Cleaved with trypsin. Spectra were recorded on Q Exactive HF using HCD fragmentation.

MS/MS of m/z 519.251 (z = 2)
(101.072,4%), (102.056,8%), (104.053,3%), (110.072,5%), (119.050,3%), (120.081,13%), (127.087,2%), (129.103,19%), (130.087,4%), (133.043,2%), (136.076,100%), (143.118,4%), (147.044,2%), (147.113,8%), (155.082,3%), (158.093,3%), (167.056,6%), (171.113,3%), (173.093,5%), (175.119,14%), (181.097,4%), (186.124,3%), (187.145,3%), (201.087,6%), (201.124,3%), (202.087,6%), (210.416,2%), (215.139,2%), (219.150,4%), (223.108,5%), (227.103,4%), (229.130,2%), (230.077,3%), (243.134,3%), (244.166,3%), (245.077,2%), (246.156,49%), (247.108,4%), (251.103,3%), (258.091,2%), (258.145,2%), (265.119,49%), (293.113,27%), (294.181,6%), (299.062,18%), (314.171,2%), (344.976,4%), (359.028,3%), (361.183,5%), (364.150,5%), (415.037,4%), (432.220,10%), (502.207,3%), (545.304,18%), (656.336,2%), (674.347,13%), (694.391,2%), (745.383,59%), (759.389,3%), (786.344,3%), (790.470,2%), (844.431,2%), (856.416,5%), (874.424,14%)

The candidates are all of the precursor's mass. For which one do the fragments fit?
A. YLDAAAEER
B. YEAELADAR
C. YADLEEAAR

Answer: B

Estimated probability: 99%
Assigned peaks:
| m/z | ion |
|---|---|
| 102.056 | immonium E |
| 136.076 | immonium Y |
| 158.093 | y(1)-NH3 |
| 173.093 | int. EA-CO |
| 175.119 | y(1) |
| 201.087 | int. EA |
| 215.139 | int. EL-CO |
| 229.130 | y(2)-NH3 |
| 243.134 | int. EL |
| 246.156 | y(2) |
| 265.119 | a(2) |
| 293.113 | b(2) |
| 314.171 | int. AEL |
| 361.183 | y(3) |
| 364.150 | b(3) |
| 432.220 | y(4) |
| 545.304 | y(5) |
| 656.336 | y(6)-H2O |
| 674.347 | y(6) |
| 745.383 | y(7) |
| 856.416 | y(8)-H2O |
| 874.424 | y(8) |